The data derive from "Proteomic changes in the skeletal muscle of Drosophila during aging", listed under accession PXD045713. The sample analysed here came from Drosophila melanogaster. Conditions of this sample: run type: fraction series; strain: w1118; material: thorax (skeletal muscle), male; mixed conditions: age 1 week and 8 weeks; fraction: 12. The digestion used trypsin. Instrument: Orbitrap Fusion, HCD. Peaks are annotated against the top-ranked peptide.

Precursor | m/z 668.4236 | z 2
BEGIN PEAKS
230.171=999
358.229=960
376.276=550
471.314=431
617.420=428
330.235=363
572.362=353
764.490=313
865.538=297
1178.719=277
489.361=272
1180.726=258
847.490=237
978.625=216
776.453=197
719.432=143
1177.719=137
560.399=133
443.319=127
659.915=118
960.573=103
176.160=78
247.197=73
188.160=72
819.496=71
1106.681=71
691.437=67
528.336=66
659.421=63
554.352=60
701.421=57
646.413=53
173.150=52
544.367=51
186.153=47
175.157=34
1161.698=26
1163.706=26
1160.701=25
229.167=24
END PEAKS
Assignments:
* 376.276 = y1 +K[TMT6plex]
* 489.361 = y2 +L
* 560.399 = y3 +A
* 617.420 = y4 +G
* 764.490 = y5 +F
* 865.538 = y6 +T
* 978.625 = y7 +L
* 358.229 = b1 +[TMT6plex]-Q
* 471.314 = b2 +L
* 572.362 = b3 +T
* 719.432 = b4 +F
* 776.453 = b5 +G
* 847.490 = b6 +A
* 960.573 = b7 +L
* 554.352 = b3-H2O
* 701.421 = b4-H2O
* 330.235 = a1
* 443.319 = a2
* 544.367 = a3
* 691.437 = a4
* 819.496 = a6
* 659.421 = precursor-H2O++
* 659.915 = precursor-NH3++
* 230.171 = whole tag
Proposed sequence: [TMT6plex]-QLTFGALK[TMT6plex]
Confidence in the match: 0.99
Also possible: -
Mods: a TMT 6/10/11-plex tag on the N-terminus and a TMT 6/10/11-plex tag on K8
Molecular formula: C57[13C]8H108N12[15N]2O15
Calculated monoisotopic mass: 1334.8328 Da
Precursor mass error: -0.1 ppm
Matched intensity: 83%
Backbone bonds with an ion: 7 of 7
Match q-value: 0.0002
Source protein: Fatty acid synthase (FASN1, B7Z001)
Protein's organism: Drosophila melanogaster